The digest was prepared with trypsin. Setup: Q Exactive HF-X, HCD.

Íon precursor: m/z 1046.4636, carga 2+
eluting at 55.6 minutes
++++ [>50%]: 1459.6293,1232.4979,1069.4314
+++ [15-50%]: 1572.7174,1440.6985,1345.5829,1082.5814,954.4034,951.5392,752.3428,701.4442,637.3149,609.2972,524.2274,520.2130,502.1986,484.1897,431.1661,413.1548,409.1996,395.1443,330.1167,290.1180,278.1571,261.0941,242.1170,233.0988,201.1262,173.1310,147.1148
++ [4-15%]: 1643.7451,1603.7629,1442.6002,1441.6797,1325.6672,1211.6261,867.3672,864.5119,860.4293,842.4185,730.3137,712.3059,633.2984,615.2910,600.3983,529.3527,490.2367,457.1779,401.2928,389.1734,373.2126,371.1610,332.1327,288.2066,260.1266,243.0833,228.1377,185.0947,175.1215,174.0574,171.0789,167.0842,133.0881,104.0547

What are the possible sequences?
EMSTALNLYDSDDIDMMK (confident)

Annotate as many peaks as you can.
1232.4979 y10, 1459.6293 y12, 1069.4314 y9, 524.2274 y4, 1345.5829 y11, 502.1986 b5-18, 954.4034 y8, 1572.7174 y13, 233.0988 a2, 409.1996 y3, 637.3149 y5, 431.1661 b4-18, 520.2130 b5, 242.1170 int STA-18, 278.1571 y2, 752.3428 y6, 261.0941 b2, 330.1167 b3-18, 147.1148 y1, 842.4185 b8-18, 615.2910 b6-18, 228.1377 int LN, 260.1266 int STA, 860.4293 b8, 1643.7451 y14, 1442.6002 y12-17, 730.3137 y12^2, 243.0833 b2-18, 633.2984 b6, 373.2126 int STAL, 867.3672 y7, 104.0547 M immonium

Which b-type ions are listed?
b2, b5, b6 and b8.

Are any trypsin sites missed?
No site was missed.